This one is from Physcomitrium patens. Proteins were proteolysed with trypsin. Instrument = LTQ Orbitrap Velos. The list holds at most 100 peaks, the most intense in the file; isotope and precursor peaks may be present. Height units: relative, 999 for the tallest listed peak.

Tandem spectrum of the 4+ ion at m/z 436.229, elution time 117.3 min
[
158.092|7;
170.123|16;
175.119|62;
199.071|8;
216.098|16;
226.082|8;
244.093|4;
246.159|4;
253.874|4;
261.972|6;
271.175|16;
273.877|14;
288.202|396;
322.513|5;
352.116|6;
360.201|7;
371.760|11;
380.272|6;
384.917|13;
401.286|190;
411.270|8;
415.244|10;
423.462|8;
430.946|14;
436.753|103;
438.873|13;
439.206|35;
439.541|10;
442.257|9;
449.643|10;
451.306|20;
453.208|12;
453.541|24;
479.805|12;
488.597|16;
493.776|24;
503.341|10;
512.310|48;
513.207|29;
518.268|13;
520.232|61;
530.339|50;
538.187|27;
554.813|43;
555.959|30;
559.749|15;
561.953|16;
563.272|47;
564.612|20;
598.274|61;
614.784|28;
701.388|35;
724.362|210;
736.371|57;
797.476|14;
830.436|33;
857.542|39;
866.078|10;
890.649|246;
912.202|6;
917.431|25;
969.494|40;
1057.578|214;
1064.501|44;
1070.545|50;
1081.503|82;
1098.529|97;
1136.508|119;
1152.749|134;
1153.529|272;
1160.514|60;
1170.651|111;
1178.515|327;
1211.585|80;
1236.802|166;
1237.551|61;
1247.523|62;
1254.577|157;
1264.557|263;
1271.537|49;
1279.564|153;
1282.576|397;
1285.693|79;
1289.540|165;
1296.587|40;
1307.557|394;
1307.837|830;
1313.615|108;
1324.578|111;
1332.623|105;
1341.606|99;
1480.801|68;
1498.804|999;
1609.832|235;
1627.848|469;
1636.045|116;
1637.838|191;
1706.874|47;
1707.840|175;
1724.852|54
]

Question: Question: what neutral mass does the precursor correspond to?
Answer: That works out to 1740.887 Da: (m/z − 1.00728) × 4.

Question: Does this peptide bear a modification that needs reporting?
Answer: No, nothing to report.

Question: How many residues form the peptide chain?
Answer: 15 residues in total.

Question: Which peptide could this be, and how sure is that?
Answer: {"NEGRDLAREGNEIIR": "high, 99%"}

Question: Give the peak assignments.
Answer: y1-NH3 (158.092); y1 (175.119); a2 (216.098); b2-H2O (226.082); b2 (244.093); y2-NH3 (271.175); y2 (288.202); y3 (401.286); b4-H2O (439.206); y8^2 (493.776); y4-H2O (512.310); y4 (530.339); b11-NH3^2 (598.274); y6 (701.388); y7 (830.436); y8-NH3 (969.494); y9 (1057.578); b10-NH3 (1081.503); b10 (1098.529); y10 (1170.651); y11 (1285.693); a12 (1313.615); b12-NH3 (1324.578); b12 (1341.606); y13-H2O (1480.801); y13 (1498.804); y14-H2O (1609.832); y14 (1627.848)